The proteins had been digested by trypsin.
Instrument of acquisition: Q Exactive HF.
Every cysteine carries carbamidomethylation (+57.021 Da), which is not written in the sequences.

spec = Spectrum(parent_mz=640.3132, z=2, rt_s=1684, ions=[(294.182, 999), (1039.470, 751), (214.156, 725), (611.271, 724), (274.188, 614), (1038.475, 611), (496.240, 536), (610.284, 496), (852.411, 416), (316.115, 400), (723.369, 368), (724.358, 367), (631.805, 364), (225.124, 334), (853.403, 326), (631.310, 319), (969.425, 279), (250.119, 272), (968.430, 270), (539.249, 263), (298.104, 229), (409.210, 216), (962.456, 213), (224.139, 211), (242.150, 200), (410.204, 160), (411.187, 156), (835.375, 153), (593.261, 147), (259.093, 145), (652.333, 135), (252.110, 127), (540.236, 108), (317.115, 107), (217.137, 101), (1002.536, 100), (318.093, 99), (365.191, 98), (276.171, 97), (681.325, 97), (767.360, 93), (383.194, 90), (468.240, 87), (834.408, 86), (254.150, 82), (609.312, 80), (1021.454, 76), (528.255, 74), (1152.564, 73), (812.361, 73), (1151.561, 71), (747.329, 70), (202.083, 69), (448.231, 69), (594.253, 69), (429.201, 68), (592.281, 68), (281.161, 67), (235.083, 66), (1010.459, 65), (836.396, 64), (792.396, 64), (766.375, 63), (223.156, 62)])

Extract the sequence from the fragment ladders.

The neutral mass of the precursor (m/z 640.3132, 2+) is 1278.612 Da.

y series (read from the C-terminus; start 19.018, water plus a proton):
y2 294.182: +275.164 = tentatively F + K, order unknown
y3 409.210: +115.028 = D
y4 496.240: +87.030 = S
y5 610.284: +114.044 = N
y6 723.369: +113.085 = L/I
y7 852.411: +129.042 = E
y? 1038.475: +186.064 = tentatively W, or A + D, or E + G, order unknown
y? 1151.561: +113.086 = L/I
End of the y ladder to MH+: 128.06 = Q

Combined: QL<gap 186.064>ELNSD<gap 275.164>. These steps give only the mass of each gap. Mass does not tell L from I, so L stands for either.

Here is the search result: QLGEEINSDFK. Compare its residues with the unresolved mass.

The gap of 186.064 is GE, calculated 186.064.
The gap of 275.164 is FK, calculated 275.163.
The peptide's calculated mass is 1278.609 Da.

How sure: very strong, 99%
Matched peaks: 202.083: internal NS, 214.156: a2, 224.139: b2-H2O, 225.124: b2-NH3, 242.150: b2, 259.093: internal EE, 276.171: y2-H2O, 281.161: b3-H2O, 294.182: y2, 298.104: internal GEE-H2O, 316.115: internal GEE, 409.210: y3, 410.204: b4-H2O, 411.187: b4-NH3, 429.201: internal LGEE, 496.240: y4, 539.249: b5-H2O, 540.236: b5-NH3, 593.261: y5-NH3, 610.284: y5, 631.310: precursor-H2O 2+, 631.805: precursor-NH3 2+, 652.333: b6-H2O, 723.369: y6, 766.375: b7-H2O, 767.360: b7-NH3, 834.408: y7-H2O, 852.411: y7, 853.403: b8-H2O, 968.430: b9-H2O, 969.425: b9-NH3, 1021.454: y9-NH3, 1038.475: y9, 1039.470: y9 iso1, 1151.561: y10, 1152.564: y10 iso1